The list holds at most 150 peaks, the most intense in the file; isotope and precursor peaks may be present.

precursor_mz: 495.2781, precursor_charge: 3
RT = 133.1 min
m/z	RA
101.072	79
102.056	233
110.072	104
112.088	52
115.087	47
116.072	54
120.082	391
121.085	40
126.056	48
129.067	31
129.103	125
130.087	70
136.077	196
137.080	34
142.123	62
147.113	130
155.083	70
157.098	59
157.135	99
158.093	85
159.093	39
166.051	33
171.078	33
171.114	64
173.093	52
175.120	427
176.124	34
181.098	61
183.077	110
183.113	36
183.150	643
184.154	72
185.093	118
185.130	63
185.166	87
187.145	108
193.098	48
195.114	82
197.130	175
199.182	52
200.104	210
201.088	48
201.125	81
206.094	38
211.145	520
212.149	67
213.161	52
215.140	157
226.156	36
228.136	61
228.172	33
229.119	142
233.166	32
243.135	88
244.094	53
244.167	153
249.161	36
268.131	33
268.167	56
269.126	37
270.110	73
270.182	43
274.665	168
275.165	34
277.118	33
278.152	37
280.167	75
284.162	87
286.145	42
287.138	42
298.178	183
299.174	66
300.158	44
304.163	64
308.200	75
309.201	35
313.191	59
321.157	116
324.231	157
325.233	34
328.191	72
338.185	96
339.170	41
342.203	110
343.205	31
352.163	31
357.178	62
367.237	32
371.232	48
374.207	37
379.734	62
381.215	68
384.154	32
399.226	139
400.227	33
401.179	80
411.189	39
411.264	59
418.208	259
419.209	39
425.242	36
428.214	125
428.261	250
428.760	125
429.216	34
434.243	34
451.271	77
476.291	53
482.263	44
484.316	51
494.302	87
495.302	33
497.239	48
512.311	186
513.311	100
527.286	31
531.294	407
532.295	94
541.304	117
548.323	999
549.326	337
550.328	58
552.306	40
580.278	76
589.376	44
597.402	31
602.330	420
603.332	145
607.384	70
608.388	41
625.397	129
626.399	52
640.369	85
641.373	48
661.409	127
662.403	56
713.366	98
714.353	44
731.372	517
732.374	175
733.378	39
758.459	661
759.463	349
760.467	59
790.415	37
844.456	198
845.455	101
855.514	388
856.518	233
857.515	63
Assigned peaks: 101.072 -> immonium Q | 102.056 -> immonium E | 112.088 -> immonium R-NH3 | 158.093 -> y1-NH3 | 175.120 -> y1 | 176.124 -> y1 13C | 183.077 -> b2-NH3 | 200.104 -> b2 | 287.138 -> y2-NH3 | 299.174 -> internal-ALN | 304.163 -> y2 | 313.191 -> b3 | 328.191 -> internal-DLV | 342.203 -> internal-LDL | 343.205 -> internal-LDL 13C | 357.178 -> internal-QLD | 401.179 -> y3-NH3 | 411.189 -> b4-NH3 | 418.208 -> y3 | 419.209 -> y3 13C | 428.214 -> b4 | 429.216 -> b4 13C | 531.294 -> y4 | 532.295 -> y4 13C | 541.304 -> b5 | 602.330 -> y5 | 603.332 -> y5 13C | 640.369 -> b6 | 641.373 -> b6 13C | 713.366 -> y6-H2O | 714.353 -> y6-NH3 | 731.372 -> y6 | 732.374 -> y6 13C | 733.378 -> y6 13C2 | 844.456 -> y7 | 845.455 -> y7 13C
Best hit: AQLDLVIEALNER, 0.99
Modifications: none | Elemental formula: C64H110N18O22 | Calculated mass: 1482.8042 Da | Precursor error: +5.6 ppm | Explained intensity: 29% | Bond coverage: 11 of 12 | Source protein: Glycerol-3-phosphate dehydrogenase (GUT2, A0A1D8PMP1) | Protein's organism: Candida albicans | Residues the ladder does not order: A1-Q2
Likely co-fragmented peptide: ITSPILPPLPLYR, charge 3, m/z 493.97; its peaks: 215.140 -> b2 | 338.185 -> y2 | 399.226 -> b4 | 451.271 -> y3 | 512.311 -> b5 | 548.323 -> y4 | 625.397 -> b6 | 661.409 -> y5 | 758.459 -> y6 | 855.514 -> y7

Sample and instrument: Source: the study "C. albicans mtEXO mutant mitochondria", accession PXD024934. organism=Candida albicans. The digesting enzyme was trypsin. Note that the data were acquired on LTQ Orbitrap Elite with HCD fragmentation.